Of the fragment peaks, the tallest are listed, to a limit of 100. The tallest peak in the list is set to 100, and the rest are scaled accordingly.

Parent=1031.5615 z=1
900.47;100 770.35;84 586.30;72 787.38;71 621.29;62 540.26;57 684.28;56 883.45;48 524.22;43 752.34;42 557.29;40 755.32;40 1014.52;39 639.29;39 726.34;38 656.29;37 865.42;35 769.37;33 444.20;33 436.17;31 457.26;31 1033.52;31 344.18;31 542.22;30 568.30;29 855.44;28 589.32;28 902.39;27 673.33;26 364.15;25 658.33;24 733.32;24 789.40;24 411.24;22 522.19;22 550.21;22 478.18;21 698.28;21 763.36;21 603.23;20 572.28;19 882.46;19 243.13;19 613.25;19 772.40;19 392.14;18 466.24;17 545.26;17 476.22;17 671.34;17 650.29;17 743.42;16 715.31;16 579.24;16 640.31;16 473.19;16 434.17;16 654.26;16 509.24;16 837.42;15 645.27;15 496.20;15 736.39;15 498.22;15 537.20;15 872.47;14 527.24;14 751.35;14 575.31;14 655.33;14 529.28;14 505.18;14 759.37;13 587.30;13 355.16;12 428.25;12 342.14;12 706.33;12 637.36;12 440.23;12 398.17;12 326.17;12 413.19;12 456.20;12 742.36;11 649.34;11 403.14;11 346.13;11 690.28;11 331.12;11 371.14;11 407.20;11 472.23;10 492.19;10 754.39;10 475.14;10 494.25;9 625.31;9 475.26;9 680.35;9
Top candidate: LETLESNLL (secure)
Mods: none | Chemical formula: C45H78N10O17 | Calculated mass: 1030.5546 Da | Share of listed intensity explained: 35% | Source protein: DNA excision repair protein ERCC-5 (ERCC5, P28715) | Location: 736-744 | Species: Homo sapiens | Observed mass: 1030.554 Da | Order not fixed by the main ion series: L1-E2
Peak identities: b2 (243.13), int ESN (331.12), b3 (344.18), y4-H2O (428.25), int LESN (444.20), b4 (457.26), y5-H2O (557.29), b5-H2O (568.30), y5 (575.31), b5 (586.30), b5 iso1 (587.30), b6-H2O (655.33), y6-NH3 (671.34), b6 (673.33), a7 (759.37), b7-H2O (769.37), b7-NH3 (770.35), y7-NH3 (772.40), b7 (787.38), y7 (789.40), a8 (872.47), b8-H2O (882.46), b8-NH3 (883.45), b8 (900.47), precursor-NH3 (1014.52)

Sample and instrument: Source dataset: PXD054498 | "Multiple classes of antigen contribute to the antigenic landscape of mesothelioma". Material from Homo sapiens was analysed. The study maps the HLA class I immunopeptidome of mesothelioma to find candidate vaccine antigens such as cancer-testis antigens, endogenous retrovirus peptides and modified peptides. This deposit holds four pleural effusion cell samples, one per patient with epithelioid mesothelioma, each analysed once; there is no control group. Conditions of this sample: material: pleural effusion cells; clinical group: epithelioid malignant pleural mesothelioma; extract: HLA class I peptides (W6/32 immunoprecipitation). No digest: the peptides were measured without adding a protease. What were the spectra measured on? Bruker Daltonics timsTOF series.